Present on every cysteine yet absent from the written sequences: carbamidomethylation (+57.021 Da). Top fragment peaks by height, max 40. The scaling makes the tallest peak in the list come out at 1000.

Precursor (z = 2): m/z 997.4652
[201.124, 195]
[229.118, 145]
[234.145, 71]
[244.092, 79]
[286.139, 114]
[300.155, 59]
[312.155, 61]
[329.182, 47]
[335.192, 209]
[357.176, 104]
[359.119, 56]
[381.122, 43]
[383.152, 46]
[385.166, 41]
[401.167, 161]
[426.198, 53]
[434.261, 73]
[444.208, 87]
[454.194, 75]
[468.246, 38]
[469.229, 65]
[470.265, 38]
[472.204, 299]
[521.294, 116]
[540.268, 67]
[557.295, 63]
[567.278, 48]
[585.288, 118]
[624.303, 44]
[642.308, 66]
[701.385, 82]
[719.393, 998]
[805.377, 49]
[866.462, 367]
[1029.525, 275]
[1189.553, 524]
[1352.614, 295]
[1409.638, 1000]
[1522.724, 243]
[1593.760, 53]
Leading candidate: DLGDALGYCYFPTSVTSK, probability 99%
Modifications: only the fixed ones; Elemental formula: C89H132N20O30S; Monoisotopic mass: 1992.9139 Da; Precursor mass error: +1.0 ppm; Share of listed intensity explained: 93%; Backbone bonds with an ion: 14 of 17; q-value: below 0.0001; From protein: Peptidase M43 pregnancy-associated plasma-A domain-containing protein (SMACR_06893, A0A8S8ZXD6); Position in protein: 148-165; Protein's organism: Sordaria macrospora; Residues the ladder does not order: D1-L2, P12-T13, S17-K18
Fragment matches: y2 = 234.145; y3 = 335.192; y4 = 434.261; y5 = 521.294; y7 = 719.393; y8 = 866.462; y9 = 1029.525; y10 = 1189.553; y11 = 1352.614; y12 = 1409.638; y13 = 1522.724; y14 = 1593.760; b2 = 229.118; b3 = 286.139; b4 = 401.167; b5 = 472.204; b6 = 585.288; b7 = 642.308; b8 = 805.377; y7-H2O = 701.385; b4-H2O = 383.152; b5-H2O = 454.194; b6-H2O = 567.278; b7-H2O = 624.303; a2 = 201.124; a5 = 444.208; a6 = 557.295; internal GDA = 244.092; internal DAL = 300.155; internal LGDA = 357.176; internal GYC = 381.122

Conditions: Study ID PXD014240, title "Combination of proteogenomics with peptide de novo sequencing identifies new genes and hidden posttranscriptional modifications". Sampled organism(s): Sordaria macrospora. Recorded for this sample: strain: R19027 (wild type); genotype: wild type; genome: PRJNA391581; material: mycelium; time: 7 days; medium: BMM liquid medium; method: trypsin digestion, pH 8. Proteolysis: trypsin.